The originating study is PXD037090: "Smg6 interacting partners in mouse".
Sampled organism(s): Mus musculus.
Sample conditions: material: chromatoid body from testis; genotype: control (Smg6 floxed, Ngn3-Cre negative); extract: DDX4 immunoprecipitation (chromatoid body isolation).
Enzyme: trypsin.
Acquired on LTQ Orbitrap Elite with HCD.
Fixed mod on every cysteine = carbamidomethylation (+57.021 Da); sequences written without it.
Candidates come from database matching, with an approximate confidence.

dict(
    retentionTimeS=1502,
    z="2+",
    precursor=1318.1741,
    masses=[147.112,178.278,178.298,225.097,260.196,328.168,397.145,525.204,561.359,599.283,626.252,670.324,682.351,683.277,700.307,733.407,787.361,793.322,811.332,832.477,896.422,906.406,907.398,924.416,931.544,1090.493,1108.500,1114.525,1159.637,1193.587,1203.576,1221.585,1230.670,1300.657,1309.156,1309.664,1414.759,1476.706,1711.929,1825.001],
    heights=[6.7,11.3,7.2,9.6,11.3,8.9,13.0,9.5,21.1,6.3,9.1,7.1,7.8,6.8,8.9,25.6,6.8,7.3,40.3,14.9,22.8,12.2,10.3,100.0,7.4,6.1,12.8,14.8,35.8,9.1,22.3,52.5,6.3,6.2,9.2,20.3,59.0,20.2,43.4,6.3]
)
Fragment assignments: 147.11: y1, 260.20: y2, 561.36: y5, 733.41: y7, 832.48: y8, 931.54: y9, 1159.64: y11, 1230.67: y12, 1414.76: y14, 1711.93: y17, 1825.00: y18, 225.10: b2, 397.15: b4, 525.20: b5, 626.25: b6, 683.28: b7, 811.33: b8, 924.42: b9, 1108.50: b11, 1221.59: b12, 1476.71: b15, 793.32: b8-H2O, 906.41: b9-H2O, 1090.49: b11-H2O, 1203.58: b12-H2O, 896.42: a9, 1193.59: a12, 1309.16: precursor-H2O++, 1309.66: precursor-NH3++, 328.17: internal-PMV, 599.28: internal-PMVVGD
Putative IDs: {"HSGN[Deamidated]QTGQLPSLPSAPMVVGDSTILK": 0.95}
Calculated monoisotopic mass: 2634.3323 Da
Backbone bonds with an ion: 17 of 25
Species: Mus musculus
Observed mass: 2634.334 Da
Stretches of unproven order: H1-S2, G3-N4, P10-S11, P13-S14, P16-M17, G20-D21, S22-I24